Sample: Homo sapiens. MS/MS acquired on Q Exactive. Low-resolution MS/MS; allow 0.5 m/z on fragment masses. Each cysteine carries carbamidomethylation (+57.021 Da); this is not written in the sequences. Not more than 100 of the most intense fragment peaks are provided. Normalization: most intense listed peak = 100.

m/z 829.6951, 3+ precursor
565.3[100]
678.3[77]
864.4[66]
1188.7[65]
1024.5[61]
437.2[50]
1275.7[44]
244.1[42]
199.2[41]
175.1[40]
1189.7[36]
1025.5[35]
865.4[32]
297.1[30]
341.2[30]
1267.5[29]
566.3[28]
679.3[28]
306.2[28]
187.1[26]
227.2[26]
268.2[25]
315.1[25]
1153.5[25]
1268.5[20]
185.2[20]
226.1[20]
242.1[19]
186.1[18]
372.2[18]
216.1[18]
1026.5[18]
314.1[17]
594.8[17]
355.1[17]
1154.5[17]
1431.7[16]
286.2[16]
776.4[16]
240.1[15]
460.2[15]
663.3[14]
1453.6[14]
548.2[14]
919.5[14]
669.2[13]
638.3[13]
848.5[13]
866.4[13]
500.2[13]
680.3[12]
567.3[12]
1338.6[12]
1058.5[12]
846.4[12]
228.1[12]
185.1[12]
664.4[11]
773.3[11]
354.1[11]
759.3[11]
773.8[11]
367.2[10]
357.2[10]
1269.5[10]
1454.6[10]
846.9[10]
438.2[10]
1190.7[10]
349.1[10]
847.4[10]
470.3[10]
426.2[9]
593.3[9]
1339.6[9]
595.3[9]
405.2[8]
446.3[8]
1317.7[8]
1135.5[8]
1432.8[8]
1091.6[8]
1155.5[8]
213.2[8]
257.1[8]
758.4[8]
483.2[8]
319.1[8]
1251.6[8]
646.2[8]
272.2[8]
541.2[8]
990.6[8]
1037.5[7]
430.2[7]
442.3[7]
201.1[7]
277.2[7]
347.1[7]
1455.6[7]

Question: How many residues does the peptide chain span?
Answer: The peptide is 20 residues long.

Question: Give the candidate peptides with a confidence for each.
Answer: [Acetyl]-RS[Phospho]AVGQELAPGHECY[Phospho]EARVR, confident, 99%

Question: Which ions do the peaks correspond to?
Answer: y1 = 175.1 | b1 = 199.2 | b2-98 = 268.2 | b5^2+ = 297.1 | b2-17 = 349.1 | y3 = 430.2 | b3 = 437.2 | b5 = 593.3 | b11^2+ = 594.8 | b12^2+ or b16^3+ = 663.3 | b18-98^2+ = 1058.5 | b11 = 1188.7 | b11 iso1 = 1189.7 | y11 = 1453.6

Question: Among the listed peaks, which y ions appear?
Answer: y1, y3 and y11.

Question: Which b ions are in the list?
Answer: b1, b3, b5 and b11.

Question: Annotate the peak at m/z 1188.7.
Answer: mz=1188.7; ion=b11; description=the first 11 residues (RSAVGQELAPG), charge 1+